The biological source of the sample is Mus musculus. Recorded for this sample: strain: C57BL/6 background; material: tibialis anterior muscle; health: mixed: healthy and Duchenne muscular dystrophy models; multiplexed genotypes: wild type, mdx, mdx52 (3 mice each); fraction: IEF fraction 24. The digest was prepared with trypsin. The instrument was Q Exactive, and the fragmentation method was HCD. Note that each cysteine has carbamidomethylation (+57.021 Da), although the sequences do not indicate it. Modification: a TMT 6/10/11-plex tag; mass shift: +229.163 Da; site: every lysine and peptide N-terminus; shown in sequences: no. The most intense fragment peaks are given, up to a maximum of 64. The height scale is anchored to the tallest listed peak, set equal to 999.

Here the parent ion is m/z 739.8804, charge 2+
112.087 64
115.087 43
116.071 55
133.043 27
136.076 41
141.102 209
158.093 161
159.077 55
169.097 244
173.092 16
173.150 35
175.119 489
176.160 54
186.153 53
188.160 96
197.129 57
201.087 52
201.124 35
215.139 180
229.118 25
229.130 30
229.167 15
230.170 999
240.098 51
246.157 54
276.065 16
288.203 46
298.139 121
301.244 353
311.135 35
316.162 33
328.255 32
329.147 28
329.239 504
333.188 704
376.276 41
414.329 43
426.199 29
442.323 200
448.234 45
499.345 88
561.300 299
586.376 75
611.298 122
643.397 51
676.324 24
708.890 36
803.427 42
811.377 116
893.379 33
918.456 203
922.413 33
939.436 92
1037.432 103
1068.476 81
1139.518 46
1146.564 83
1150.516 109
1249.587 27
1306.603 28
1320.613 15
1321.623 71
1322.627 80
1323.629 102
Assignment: none found
Neutral mass: 1477.746 Da